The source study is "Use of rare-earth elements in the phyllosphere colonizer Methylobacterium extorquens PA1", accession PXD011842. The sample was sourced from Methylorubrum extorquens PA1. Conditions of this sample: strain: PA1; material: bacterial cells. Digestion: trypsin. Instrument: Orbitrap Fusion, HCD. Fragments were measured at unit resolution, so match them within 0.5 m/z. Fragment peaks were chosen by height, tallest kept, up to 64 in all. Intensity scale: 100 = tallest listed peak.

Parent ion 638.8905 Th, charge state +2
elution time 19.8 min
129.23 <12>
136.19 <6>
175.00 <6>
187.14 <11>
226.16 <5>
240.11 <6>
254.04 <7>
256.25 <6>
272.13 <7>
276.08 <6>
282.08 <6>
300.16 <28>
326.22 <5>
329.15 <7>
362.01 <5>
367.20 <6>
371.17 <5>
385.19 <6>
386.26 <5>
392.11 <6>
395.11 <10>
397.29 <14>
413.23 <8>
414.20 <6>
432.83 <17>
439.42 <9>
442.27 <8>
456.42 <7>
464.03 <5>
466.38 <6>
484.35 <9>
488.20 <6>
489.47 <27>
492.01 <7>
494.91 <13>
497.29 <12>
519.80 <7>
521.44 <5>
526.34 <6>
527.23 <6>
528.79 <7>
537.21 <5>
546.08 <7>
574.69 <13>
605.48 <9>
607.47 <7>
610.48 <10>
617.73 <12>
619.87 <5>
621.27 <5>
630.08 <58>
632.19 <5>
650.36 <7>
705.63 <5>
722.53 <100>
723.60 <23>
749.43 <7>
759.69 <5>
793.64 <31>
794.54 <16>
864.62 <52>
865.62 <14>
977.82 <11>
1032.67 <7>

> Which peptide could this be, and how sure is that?
EGLIAAPKPKPR - very high

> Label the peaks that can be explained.
175.00 y_1 | 497.29 y_4 | 722.53 y_6 | 793.64 y_7 | 397.29 y_7^2 | 864.62 y_8 | 432.83 y_8^2 | 977.82 y_9 | 489.47 y_9^2 | 546.08 y_10^2 | 574.69 y_11^2 | 187.14 b_2 | 300.16 b_3 | 413.23 b_4 | 484.35 b_5 | 439.42 b_9^2 | 607.47 y_5-18 | 282.08 b_3-18 | 395.11 b_4-18 | 466.38 b_5-18 | 385.19 a_4 | 456.42 a_5 | 630.08 precursor-18^2 | 723.60 y_6 M+1 | 794.54 y_7 M+1 | 865.62 y_8 M+1

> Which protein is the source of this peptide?
Small ribosomal subunit protein bS21 (rpsU, A0A2N9ALY4), residues 68 to 79; number of other genes with the same peptide: 1.

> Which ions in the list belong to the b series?
b2, b3, b4, b5 and b9.

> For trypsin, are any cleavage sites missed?
No missed sites.

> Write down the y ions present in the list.
y1, y4, y6, y7, y8, y9, y10 and y11.